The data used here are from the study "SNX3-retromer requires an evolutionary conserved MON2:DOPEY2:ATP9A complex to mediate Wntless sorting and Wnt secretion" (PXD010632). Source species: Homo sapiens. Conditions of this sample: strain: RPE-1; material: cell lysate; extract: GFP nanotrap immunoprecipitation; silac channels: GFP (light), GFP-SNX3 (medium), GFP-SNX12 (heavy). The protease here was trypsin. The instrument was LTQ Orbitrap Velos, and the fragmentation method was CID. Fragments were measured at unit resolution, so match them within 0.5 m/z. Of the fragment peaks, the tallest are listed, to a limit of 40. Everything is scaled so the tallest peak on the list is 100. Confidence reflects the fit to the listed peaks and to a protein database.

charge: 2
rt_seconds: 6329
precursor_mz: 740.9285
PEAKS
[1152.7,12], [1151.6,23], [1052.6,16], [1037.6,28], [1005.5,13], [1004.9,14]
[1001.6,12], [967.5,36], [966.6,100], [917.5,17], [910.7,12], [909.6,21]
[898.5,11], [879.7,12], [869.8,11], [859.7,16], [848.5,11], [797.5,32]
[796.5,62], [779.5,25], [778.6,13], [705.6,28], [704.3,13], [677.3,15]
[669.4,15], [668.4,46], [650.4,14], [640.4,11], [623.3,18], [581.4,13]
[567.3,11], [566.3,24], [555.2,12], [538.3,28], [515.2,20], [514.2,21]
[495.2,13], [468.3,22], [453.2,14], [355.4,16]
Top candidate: LSENAGIQSLLLSK(+8), probability 0.99
Mods: a heavy SILAC label on K14
Formula: C58[13C]6H113N15[15N]2O22
Mass error: +2.5 ppm
Explained intensity: 56%
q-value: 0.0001
Protein match: Ankycorbin (RAI14, Q9P0K7)
Assigned peaks:
468.3 → y4
515.2 → b5
555.2 → b6-NH3
581.4 → y5
668.4 → y6
669.4 → y6 M+1
779.5 → y7-NH3
796.5 → y7
797.5 → y7 M+1
909.6 → y8
910.7 → y8 M+1
966.6 → y9
967.5 → y9 M+1
1037.6 → y10
1151.6 → y11
1152.7 → y11 M+1